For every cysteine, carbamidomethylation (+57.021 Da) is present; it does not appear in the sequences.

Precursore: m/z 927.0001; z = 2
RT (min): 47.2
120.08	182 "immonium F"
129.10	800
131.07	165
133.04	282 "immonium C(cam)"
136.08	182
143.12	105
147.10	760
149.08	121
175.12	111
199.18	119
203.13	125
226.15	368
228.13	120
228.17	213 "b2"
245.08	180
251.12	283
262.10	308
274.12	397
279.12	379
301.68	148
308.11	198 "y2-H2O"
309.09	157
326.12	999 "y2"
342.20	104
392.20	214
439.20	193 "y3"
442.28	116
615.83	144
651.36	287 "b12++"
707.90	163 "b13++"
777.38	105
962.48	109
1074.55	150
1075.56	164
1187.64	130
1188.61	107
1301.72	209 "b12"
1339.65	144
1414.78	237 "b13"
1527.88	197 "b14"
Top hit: VKPKPPEPEDLAIICF
Confidence: 0.80
Observed mass: 1851.986 Da

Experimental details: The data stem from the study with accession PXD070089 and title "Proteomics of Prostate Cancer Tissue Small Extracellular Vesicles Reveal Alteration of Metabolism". Organism of origin: Mus musculus. Recorded for this sample: material: prostate tissue small extracellular vesicles; extract: ultracentrifugation with iodixanol density cushion. Proteolysis: trypsin. The peptide ions were fragmented by HCD; the mass spectrometer was Q Exactive HF.